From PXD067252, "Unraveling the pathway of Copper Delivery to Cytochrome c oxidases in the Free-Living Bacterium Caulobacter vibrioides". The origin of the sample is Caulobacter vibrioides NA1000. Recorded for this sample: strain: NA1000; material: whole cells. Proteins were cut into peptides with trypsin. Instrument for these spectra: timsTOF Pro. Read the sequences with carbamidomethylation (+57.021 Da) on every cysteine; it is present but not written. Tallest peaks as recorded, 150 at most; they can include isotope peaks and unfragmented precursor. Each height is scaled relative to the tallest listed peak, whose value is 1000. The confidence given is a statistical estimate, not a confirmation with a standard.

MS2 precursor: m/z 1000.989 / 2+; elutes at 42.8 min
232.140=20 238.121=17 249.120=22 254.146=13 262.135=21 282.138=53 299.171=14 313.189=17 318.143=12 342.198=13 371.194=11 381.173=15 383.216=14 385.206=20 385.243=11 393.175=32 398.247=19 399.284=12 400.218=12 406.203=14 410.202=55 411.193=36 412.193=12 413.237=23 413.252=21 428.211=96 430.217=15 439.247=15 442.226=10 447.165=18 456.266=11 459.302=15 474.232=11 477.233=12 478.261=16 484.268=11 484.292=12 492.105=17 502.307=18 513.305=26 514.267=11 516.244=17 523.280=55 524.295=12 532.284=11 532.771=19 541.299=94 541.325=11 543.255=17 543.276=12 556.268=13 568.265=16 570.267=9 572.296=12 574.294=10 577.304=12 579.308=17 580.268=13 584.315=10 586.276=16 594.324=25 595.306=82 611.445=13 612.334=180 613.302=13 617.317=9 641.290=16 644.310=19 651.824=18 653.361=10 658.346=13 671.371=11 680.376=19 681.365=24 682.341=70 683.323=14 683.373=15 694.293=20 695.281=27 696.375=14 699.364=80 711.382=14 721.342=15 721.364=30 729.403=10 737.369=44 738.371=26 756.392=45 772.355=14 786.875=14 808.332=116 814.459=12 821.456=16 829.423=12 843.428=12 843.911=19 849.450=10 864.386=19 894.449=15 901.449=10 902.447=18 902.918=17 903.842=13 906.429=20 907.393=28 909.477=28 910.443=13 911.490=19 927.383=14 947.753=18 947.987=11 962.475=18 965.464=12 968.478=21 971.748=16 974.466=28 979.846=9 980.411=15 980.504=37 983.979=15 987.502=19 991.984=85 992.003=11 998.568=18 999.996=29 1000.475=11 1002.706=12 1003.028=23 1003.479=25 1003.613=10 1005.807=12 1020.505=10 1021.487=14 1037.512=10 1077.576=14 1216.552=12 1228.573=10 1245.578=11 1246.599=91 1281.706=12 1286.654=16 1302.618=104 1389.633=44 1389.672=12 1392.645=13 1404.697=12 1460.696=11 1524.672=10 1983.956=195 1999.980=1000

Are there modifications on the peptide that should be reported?
No, nothing to report.

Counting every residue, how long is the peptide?
The peptide is 19 residues long.

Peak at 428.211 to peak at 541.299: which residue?
Observed difference: 113.088. Matching residue: leucine or isoleucine (L/I). Residue mass: 113.084.

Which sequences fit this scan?
QAVEIASGPGALVNDWMDK (high, 99%)

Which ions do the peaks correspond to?
- y_2, 262.14
- b_3, 299.17
- y_3, 393.18
- a_4, 400.22
- b_4-H2O, 410.20
- b_4-NH3, 411.19
- b_4-NH3 M+1, 412.19
- internal AVEI, 413.24
- b_4, 428.21
- internal LVND, 442.23
- a_5, 513.31
- b_5-H2O, 523.28
- b_5, 541.30
- b_6-H2O, 594.32
- b_6-NH3, 595.31
- b_6, 612.33
- a_7, 671.37
- b_7-H2O, 681.37
- b_7-NH3, 682.34
- y_5, 694.29
- b_7, 699.36
- b_8, 756.39
- y_6, 808.33
- y_17 2+, 901.45
- y_7, 907.39
- b_10, 910.44
- prec-H2O 2+, 991.98
- b_12-NH3, 1077.58
- y_11-NH3, 1228.57
- y_11, 1245.58
- y_12, 1302.62
- y_13, 1389.63
- b_15-H2O, 1404.70
- y_14, 1460.70

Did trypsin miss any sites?
Missed sites: 0.

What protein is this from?
Lipoprotein releasing system transmembrane protein lolE (CCNA_02007, A0A0H3C9A2), residues 251 to 269.